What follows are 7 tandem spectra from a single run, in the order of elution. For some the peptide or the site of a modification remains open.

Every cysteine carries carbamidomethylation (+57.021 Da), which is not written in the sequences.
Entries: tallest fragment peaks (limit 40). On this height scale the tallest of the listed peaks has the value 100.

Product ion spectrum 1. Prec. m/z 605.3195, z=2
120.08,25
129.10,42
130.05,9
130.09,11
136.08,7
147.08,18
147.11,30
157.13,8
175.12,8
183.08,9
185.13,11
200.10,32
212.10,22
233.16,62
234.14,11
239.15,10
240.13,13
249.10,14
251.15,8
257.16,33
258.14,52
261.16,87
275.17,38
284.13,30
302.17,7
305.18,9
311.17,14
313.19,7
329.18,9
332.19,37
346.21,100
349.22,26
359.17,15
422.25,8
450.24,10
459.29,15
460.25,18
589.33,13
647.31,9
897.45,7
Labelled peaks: 147.08: y1; 284.13: y2; 647.31: y5; 897.45: y7; 185.13: b2; 313.19: b3; 450.24: b4; 130.05: y1-NH3; 157.13: a2; 422.25: a4; 136.08: imm Y
Shortlist:
  LAQHITYVHQ: likely, 80%
Measured neutral mass: 1208.624 Da

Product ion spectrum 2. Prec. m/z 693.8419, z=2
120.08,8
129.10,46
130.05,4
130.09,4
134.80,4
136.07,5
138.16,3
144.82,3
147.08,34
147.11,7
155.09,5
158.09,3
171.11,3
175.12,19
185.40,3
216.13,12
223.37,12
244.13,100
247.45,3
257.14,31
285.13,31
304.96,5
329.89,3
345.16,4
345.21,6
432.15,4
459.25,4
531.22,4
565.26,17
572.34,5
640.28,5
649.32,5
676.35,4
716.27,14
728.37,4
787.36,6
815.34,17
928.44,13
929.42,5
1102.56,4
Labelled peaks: 147.08: y1; 244.13: y2; 459.25: y4; 572.34: y5; 1102.56: y10; 285.13: b2; 716.27: b6; 815.34: b7; 928.44: b8; 130.05: y1-NH3; 257.14: a2; 787.36: a7; 216.13: int(SK); 432.15: int(GENM); 120.08: imm F
Shortlist:
  HFGENMVISKPQ: confident, 99%
Modified residues: none; Precursor error: -5.0 ppm; Share of listed intensity explained: 61%; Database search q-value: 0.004; Measured neutral mass: 1385.669 Da; Termini: one end was not made by the enzyme; Residues the ladder does not order: H1-F2, G3-M6, S9-K10

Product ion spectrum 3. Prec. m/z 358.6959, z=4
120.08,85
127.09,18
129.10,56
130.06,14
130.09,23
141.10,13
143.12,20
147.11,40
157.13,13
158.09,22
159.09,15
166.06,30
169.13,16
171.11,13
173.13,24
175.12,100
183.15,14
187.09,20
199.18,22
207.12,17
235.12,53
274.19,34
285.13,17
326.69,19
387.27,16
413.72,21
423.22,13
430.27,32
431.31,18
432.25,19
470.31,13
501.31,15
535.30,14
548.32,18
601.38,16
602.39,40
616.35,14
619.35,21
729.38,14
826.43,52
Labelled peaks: 175.12: y1; 274.19: y2; 535.30: y4; 729.38: y6; 826.43: y7; 413.72: y7++; 158.09: y1-NH3; 120.08: imm F
Shortlist:
  GSLLPHPGHNFVR at M+1: probable, 90%
Modified residues: none; Share of listed intensity explained: 33%; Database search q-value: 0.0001; Measured neutral mass: 1430.754 Da (M+1 peak); Residues the ladder does not order: G1-H6, G8-H9, N10-F11

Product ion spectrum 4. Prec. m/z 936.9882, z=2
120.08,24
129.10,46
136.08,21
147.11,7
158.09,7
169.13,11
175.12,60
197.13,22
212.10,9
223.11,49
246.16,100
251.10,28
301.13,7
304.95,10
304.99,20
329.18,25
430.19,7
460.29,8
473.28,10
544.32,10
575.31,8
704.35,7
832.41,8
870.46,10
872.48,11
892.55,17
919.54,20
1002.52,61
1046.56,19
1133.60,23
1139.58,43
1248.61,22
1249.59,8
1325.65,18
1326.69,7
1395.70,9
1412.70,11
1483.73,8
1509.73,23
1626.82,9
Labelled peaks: 175.12: y1; 246.16: y2; 575.31: y5; 704.35: y6; 832.41: y7; 1002.52: y9; 1139.58: y10; 1325.65: y11; 1412.70: y12; 1483.73: y13; 460.29: b4; 870.46: b7; 1626.82: b14; 158.09: y1-NH3; 120.08: imm F
Shortlist:
  KLFASWHGLQELTDAR at M+1: confident, 99%
Modified residues: none; Share of listed intensity explained: 47%; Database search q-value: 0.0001; Measured neutral mass: 1871.962 Da (M+1 peak); Residues the ladder does not order: K1-F3, G8-L9, L12-D14

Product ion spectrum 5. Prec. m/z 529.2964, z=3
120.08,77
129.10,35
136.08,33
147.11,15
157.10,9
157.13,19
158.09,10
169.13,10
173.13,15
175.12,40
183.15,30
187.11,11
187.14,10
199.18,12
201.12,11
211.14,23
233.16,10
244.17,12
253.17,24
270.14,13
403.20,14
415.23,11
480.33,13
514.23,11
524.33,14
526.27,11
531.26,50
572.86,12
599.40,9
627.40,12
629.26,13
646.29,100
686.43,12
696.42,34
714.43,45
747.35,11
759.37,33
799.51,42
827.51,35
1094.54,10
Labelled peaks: 175.12: y1; 403.20: y3; 531.26: y4; 646.29: y5; 759.37: y6; 480.33: b4; 627.40: b5; 714.43: b6; 827.51: b7; 158.09: y1-NH3; 514.23: y4-NH3; 629.26: y5-NH3; 253.17: b2-NH3; 696.42: b6-H2O; 599.40: a5; 686.43: a6; 799.51: a7; 173.13: int(SL-CO); 183.15: int(PL-CO); 201.12: int(SL); 211.14: int(PL); 120.08: imm F
Shortlist:
  LRPLFSLLN(deam)QNNR: confident, 99%
Modified residues: deamidation on N9; Precursor error: -3.9 ppm; Share of listed intensity explained: 72%; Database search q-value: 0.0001; Measured neutral mass: 1584.867 Da; Residues the ladder does not order: L1-L4

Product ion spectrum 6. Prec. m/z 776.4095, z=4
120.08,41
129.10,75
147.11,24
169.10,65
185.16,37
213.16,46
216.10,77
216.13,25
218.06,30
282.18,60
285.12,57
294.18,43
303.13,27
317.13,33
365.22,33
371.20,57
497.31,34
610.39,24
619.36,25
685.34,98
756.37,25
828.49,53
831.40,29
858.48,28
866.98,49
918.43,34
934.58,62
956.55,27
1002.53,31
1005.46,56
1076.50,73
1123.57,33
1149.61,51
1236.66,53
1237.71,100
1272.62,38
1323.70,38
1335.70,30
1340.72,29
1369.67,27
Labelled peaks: 147.11: y1; 371.20: y3; 831.40: y7; 918.43: y8; 1005.46: y9; 1076.50: y10; 1272.62: y12; 1369.67: y13; 685.34: y13++; 1123.57: b10; 1236.66: b11; 1323.70: b12; 866.98: b16++; 129.10: y1-H2O; 216.13: y2-H2O; 216.10: a2; 169.10: int(PA); 282.18: int(PAI); 294.18: int(PPV); 365.22: int(PPVA)
Shortlist:
  QDDRPPLTSLLSKPAIPPVASSTDMLHSK at M+1: probable, 90%
Modified residues: none; Share of listed intensity explained: 55%; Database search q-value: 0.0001; Measured neutral mass: 3101.609 Da (M+1 peak); Residues the ladder does not order: Q1-L10, K13-I16, P18-V19, T23-L26, H27-S28

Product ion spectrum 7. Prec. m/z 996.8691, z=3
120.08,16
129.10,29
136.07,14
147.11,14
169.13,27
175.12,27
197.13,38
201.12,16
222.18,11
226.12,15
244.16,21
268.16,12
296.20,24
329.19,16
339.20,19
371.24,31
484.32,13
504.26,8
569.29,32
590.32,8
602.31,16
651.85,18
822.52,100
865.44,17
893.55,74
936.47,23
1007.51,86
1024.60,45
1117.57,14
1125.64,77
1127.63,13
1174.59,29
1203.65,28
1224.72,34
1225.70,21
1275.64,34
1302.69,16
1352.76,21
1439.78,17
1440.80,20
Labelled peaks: 175.12: y1; 371.24: y3; 484.32: y4; 822.52: y8; 893.55: y9; 1024.60: y10; 1125.64: y11; 1224.72: y12; 1352.76: y14; 1439.78: y15; 226.12: b3; 339.20: b4; 569.29: b6; 865.44: b10; 936.47: b11; 1007.51: b12; 1203.65: b14; 1302.69: b15; 169.13: int(PV-CO); 197.13: int(PV); 201.12: int(VT); 268.16: int(APV); 296.20: int(PVV)
Shortlist:
  PAGLTEPAGAAAPVVSSASGAVTMAPVAALPVR at M+2: confident, 99%
Modified residues: none; Share of listed intensity explained: 72%; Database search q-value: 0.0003; Measured neutral mass: 2987.585 Da (M+2 peak); Residues the ladder does not order: P1-G3, T5-E6, P7-A10, P13-V14, S16-A18, G20-A21, P26-A29, P31-V32

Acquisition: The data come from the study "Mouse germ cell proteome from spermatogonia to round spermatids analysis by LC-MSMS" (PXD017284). The analysed material came from Mus musculus. Sample details: material: male germ cells; fraction: fraction 5. Digest: trypsin. Recorded with HCD fragmentation (instrument: Q Exactive HF).